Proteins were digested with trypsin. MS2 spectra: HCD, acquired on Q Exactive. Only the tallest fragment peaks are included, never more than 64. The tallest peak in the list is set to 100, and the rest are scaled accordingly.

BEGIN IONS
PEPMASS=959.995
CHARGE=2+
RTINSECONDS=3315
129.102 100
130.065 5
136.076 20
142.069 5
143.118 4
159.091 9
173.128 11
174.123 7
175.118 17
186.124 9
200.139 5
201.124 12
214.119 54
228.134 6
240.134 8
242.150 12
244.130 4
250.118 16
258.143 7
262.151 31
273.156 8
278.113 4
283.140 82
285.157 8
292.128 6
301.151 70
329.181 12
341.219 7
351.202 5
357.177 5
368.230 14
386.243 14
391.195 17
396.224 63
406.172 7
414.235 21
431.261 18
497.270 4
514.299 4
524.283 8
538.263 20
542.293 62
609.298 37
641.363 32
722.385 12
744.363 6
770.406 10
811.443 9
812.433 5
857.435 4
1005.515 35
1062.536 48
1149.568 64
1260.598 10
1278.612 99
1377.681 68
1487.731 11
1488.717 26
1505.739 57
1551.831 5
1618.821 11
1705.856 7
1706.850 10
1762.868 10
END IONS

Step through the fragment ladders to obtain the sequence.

Precursor: m/z 959.995; charge: 2+; neutral mass: 1917.975 Da.

The y ions, taken from the C-terminus, build up from water plus a proton (19.018):
y1 175.118: +156.100 = R
y2 262.151: +87.033 = S
y3 391.195: +129.044 = E
y4 538.263: +147.068 = F
y5 609.298: +71.035 = A
y6 722.385: +113.087 = L/I
y8 1005.515: +283.130 = a gap, perhaps P + W
y9 1062.536: +57.021 = G
y10 1149.568: +87.032 = S
y11 1278.612: +129.044 = E
y12 1377.681: +99.069 = V
y13 1505.739: +128.058 = Q
y14 1618.821: +113.082 = L/I
y15 1705.856: +87.035 = S
y16 1762.868: +57.012 = G
Last y -> MH+ (whole peptide): 156.11 = V with the terminal +57.02

b ladder (N-terminus first), start = proton (1.007):
b2 214.119: +213.112 = a gap, perhaps G + R, or N + V
b3 301.151: +87.032 = S
b4 414.235: +113.084 = L/I
b5 542.293: +128.058 = Q
b6 641.363: +99.070 = V
b7 770.406: +129.043 = E
b8 857.435: +87.029 = S

Partial sequence: [Carbamidomethyl]-VGSLQVESG[gap 283.130]LAFESR. Each L may be isoleucine.

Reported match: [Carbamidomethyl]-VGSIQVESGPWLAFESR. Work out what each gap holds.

PW weighs 283.132, for the gap of 283.130.
The peptide's calculated mass is 1917.958 Da.

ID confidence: probable, 85%
Fragment matches:
* 129.102 = a1
* 1278.612 = y11
* 283.140 = b3-18
* 301.151 = b3
* 1377.681 = y12
* 1149.568 = y10
* 396.224 = b4-18
* 542.293 = b5
* 1505.739 = y13
* 214.119 = b2
* 1062.536 = y9
* 609.298 = y5
* 1005.515 = y8
* 641.363 = b6
* 262.151 = y2
* 1488.717 = y13-17
* 414.235 = b4
* 538.263 = y4
* 175.118 = y1
* 391.195 = y3
* 386.243 = a4
* 722.385 = y6
* 329.181 = internal SIQ
* 242.150 = internal IQ
* 201.124 = internal SI
* 1618.821 = y14
* 1487.731 = y13-18
* 173.128 = internal SI-28
* 1706.850 = y15+i
* 770.406 = b7
* 1762.868 = y16
* 1260.598 = y11-18
* 186.124 = a2
* 159.091 = imm(W)
* 524.283 = b5-18
* 273.156 = a3
* 240.134 = internal GSI-18
* 1705.856 = y15
* 258.143 = internal GSI
* 341.219 = internal IQV
* 228.134 = internal QV
* 744.363 = y13-18^2
* 357.177 = internal QVE
* 200.139 = internal QV-28
* 514.299 = a5
* 857.435 = b8